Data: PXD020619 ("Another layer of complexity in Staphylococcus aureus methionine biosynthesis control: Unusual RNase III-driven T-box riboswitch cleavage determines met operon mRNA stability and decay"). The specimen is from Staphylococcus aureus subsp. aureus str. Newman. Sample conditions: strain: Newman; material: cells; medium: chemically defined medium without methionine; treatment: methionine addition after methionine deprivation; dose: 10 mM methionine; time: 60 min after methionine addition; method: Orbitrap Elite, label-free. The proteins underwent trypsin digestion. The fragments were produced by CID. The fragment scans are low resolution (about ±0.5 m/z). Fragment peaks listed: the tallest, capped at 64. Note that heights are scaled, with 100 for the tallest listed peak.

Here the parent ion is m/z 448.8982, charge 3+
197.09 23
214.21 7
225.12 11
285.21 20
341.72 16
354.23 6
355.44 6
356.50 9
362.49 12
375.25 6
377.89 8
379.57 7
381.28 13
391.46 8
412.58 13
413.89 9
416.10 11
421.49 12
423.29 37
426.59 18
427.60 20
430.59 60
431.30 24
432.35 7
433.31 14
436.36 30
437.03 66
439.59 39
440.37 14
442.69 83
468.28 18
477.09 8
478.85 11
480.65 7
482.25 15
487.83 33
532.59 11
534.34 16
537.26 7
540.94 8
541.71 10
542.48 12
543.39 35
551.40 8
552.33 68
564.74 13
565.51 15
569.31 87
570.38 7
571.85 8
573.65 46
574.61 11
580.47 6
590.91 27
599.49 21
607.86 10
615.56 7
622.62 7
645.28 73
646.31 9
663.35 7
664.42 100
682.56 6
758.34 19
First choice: QLEEYITSPHK (confidence 0.99)
Mods: none
Chemical formula: C60H93N15O20
Monoisotopic mass: 1343.6721 Da
Precursor mass error: +0.5 ppm
Matched intensity: 31%
Cleavages seen: 7 of 10
Protein: Uncharacterized protein (NWMN_0626, A0A0H3KBD2)
Observed mass: 1343.673 Da
Order not shown by the fragments: Q1-L2, P9-K11
Labelled peaks:
mz,ion
569.31,y5
552.33,y9^2+
439.59,b7^2+
423.29,y7^2+
487.83,y8^2+
590.91,b10-H2O^2+
285.21,y5^2+
468.28,y4
341.72,y6^2+
482.25,b4-H2O
381.28,y3
225.12,b2-NH3
570.38,y5 isotope
663.35,b5
214.21,a2
354.23,b3-NH3
682.56,y6